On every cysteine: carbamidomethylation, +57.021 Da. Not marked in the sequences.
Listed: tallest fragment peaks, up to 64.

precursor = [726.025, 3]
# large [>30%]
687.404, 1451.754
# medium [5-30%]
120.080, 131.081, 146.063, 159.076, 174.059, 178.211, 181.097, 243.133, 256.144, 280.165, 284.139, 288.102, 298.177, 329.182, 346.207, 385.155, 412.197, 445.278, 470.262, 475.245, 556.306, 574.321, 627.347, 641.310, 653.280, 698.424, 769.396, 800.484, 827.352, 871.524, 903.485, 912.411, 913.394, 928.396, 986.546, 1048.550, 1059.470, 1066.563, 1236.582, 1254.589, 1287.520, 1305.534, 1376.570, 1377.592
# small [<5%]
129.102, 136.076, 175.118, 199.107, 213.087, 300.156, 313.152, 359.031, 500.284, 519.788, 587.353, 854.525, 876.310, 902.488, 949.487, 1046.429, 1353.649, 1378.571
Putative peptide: SATAVTHEDFMDAILEVQAK
Probability: 0.99
Modifications: none
Calculated monoisotopic mass: 2175.0518 Da
Bonds covered: 10 of 19
Observed mass: 2175.053 Da
What each peak is:
120.080	F immonium
129.102	y1-18
131.081	a2
159.076	b2
243.133	internal LE
300.156	internal DAI
313.152	b4-18
329.182	y3-17
346.207	y3
445.278	y4
470.262	internal LEVQ
556.306	y5-18
574.321	y5
653.280	b12^2
687.404	y6
800.484	y7
871.524	y8
912.411	b9
986.546	y9
1059.470	b10
1287.520	b12-18
1305.534	b12
1376.570	b13

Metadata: The study's record names Spodoptera frugiperda and Trichoplusia ni. Recorded for this sample: strain: High Five; material: cells; extract: tryptic peptides, high pH reversed-phase prefractionated; method: MaxQuant Andromeda peak list, HCD FTMS. For digestion, trypsin was used. Note that fragments of known charge are reported as if singly charged.